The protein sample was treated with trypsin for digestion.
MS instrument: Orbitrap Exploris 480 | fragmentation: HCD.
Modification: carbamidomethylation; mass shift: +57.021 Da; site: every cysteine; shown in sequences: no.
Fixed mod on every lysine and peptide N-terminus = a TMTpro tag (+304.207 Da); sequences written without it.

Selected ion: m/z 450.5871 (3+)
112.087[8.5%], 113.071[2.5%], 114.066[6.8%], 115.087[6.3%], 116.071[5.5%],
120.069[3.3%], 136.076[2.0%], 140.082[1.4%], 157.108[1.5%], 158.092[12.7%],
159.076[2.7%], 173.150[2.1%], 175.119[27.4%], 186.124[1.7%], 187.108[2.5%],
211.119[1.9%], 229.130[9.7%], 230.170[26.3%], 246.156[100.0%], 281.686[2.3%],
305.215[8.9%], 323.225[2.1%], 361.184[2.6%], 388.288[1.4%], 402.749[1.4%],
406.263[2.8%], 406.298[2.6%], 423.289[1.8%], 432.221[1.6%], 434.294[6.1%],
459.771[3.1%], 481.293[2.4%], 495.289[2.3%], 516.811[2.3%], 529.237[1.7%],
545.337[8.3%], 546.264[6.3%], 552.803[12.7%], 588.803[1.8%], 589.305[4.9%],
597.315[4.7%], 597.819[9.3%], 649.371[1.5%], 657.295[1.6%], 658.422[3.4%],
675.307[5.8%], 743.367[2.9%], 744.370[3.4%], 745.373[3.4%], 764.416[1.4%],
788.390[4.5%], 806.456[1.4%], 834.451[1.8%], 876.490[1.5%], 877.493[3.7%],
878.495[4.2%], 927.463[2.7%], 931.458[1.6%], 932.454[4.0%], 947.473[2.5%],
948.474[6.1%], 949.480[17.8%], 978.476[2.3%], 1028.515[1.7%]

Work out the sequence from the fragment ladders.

The precursor at m/z 450.5871 with charge 3+ has a neutral mass of 1348.739 Da.

Series: y; read from: C-terminus; start: water plus a proton (19.018):
y1 175.119: +156.101 = R
y2 246.156: +71.037 = A
y3 361.184: +115.028 = D
y4 432.221: +71.037 = A
y5 546.264: +114.043 = N
y6 675.307: +129.043 = E
y7 788.390: +113.083 = L/I
Step from the final y ion to the whole peptide (MH+): 561.36 = a gap (could be R + T, after taking off the terminal +304.21, in either order)

These singly charged ions give only part of the sequence: <561.36>LENADAR. L = Leu or Ile.

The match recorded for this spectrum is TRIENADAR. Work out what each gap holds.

561.36: (tmtpro)-TR, 561.356 by calculation
Its calculated mass is 1348.738 Da, and the precursor gives 1348.739.

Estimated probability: 0.99
Peak annotations:
| m/z | ion |
|---|---|
| 175.119 | y(1) +R |
| 246.156 | y(2) +A |
| 361.184 | y(3) +D |
| 432.221 | y(4) +A |
| 546.264 | y(5) +N |
| 675.307 | y(6) +E |
| 788.390 | y(7) +I |
| 406.263 | b(1) +T |
| 281.686 | b(2)++ +R |
| 402.749 | b(4)++ +IE |
| 459.771 | b(5)++ +N |
| 495.289 | b(6)++ +A |
| 552.803 | b(7)++ +D |
| 157.108 | y(1)-H2O |
| 158.092 | y(1)-NH3 |
| 229.130 | y(2)-NH3 |
| 529.237 | y(5)-NH3 |
| 657.295 | y(6)-H2O |
| 927.463 | y(8)-NH3 |
| 545.337 | b(2)-NH3 |
| 658.422 | b(3)-NH3 |
| 112.087 | imm R-NH3 |
| 305.215 | cleaved tag |